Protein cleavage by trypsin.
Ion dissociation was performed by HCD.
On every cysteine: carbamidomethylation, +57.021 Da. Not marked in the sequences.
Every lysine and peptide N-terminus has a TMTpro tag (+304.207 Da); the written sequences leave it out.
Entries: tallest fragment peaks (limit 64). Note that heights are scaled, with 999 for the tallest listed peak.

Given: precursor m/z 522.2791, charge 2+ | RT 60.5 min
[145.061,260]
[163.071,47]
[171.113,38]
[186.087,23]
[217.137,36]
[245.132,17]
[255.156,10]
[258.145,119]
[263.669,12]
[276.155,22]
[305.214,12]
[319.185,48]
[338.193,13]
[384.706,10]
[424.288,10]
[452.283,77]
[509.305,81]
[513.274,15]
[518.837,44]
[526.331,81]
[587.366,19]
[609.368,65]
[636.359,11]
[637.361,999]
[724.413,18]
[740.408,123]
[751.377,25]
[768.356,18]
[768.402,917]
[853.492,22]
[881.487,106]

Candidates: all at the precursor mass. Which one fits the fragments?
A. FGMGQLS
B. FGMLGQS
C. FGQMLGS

FGQMLGS, listed as C. Matches (b and y ions) = 2 for A, 2 for B and 7 for C.

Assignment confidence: firm
Explained peaks: y2-H2O (145.06), y2 (163.07), internal LG (171.11), internal GQ (186.09), internal ML-CO (217.14), internal ML (245.13), y3-H2O (258.15), y3 (276.16), intact tag (305.21), a1 (424.29), b1 (452.28), b2 (509.31), precursor-H2O^2 (513.27), a3 (609.37), b3 (637.36), a4 (740.41), b4-NH3 (751.38), b4 (768.40), a5 (853.49), b5 (881.49)